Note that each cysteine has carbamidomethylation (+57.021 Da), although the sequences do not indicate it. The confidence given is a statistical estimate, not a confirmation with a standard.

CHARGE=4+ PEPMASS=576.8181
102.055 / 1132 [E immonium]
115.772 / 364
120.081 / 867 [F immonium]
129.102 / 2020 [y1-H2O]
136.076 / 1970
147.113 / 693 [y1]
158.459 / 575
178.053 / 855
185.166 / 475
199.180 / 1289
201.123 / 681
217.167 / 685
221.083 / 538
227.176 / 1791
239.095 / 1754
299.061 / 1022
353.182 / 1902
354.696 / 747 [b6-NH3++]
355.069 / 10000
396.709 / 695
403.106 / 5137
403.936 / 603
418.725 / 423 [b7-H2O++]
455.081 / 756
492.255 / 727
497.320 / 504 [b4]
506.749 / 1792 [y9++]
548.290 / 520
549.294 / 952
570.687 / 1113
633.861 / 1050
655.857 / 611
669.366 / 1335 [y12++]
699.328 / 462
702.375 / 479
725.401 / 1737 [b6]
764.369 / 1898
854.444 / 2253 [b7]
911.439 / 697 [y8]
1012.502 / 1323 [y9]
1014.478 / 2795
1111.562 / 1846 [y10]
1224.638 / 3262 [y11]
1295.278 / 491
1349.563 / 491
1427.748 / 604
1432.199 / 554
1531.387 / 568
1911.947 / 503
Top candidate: QRVLNNEIILVTCGSAFKNK - 90%
Modifications: only the fixed ones
Formula: C100H170N30O30S
Monoisotopic mass: 2303.2420 Da
Precursor error: +0.6 ppm
Share of listed intensity explained: 31%
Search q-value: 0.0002
Organism: Escherichia coli

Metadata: The specimen is from Escherichia coli. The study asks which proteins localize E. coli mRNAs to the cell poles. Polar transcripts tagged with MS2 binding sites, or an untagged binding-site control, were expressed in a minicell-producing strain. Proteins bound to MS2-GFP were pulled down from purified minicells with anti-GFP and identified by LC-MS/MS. Sample conditions: strain: chi1488 (minicell-producing); material: minicells (cell poles); extract: anti-GFP pull-down of MS2-GFP-bound RNA, on-bead tryptic digest. The peptides come from proteins digested with trypsin. MS/MS acquired on Q Exactive Plus. The software merged each recognised isotope cluster into one peak at charge 1.